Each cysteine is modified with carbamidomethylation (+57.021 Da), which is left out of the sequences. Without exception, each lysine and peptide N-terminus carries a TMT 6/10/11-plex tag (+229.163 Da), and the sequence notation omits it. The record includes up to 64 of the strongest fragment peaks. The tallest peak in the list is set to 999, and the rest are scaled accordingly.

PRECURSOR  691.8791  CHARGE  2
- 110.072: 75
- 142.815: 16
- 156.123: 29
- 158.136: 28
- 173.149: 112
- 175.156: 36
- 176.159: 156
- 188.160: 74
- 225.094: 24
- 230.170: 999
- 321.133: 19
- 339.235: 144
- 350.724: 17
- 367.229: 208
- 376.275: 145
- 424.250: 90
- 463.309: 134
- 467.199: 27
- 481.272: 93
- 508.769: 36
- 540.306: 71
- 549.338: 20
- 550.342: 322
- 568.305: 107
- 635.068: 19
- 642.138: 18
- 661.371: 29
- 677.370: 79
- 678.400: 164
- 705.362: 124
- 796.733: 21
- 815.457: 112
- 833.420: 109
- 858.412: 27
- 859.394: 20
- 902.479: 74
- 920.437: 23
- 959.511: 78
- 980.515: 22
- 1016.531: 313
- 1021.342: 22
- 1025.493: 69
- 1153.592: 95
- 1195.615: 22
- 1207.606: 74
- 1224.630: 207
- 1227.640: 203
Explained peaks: 376.275 [y_1 +K]; 463.309 [y_2 +S]; 550.342 [y_3 +S]; 678.400 [y_4 +Q]; 815.457 [y_5 +H]; 959.511 [y_7 +GS]; 1016.531 [y_8 +G]; 508.769 [y_8²⁺]; 367.229 [b_1 +H]; 424.250 [b_2 +G]; 481.272 [b_3 +G]; 568.305 [b_4 +S]; 705.362 [b_5 +H]; 833.420 [b_6 +Q]; 661.371 [y_4-NH3]; 339.235 [a_1]; 540.306 [a_4]; 677.370 [a_5]; 110.072 [Imm-H]; 230.170 [tag ion]
Putative peptide: HGGSHQSSK (confidence 99%)
Molecular formula: C52[13C]8H97N17[15N]2O18; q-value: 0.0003; From protein: AF4/FMR2 family member 4 (AFF4, Q9UHB7); Protein's organism: Homo sapiens

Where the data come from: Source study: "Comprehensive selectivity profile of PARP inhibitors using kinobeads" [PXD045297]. The sample was taken from Homo sapiens. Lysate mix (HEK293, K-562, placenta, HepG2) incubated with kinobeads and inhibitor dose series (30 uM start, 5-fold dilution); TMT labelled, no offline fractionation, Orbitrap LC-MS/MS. The sample: material: lysate mix of HEK293, K-562, HepG2 cells and placenta; method: kinobeads pull-down, TMT labelled. Proteins were subjected to digestion with trypsin.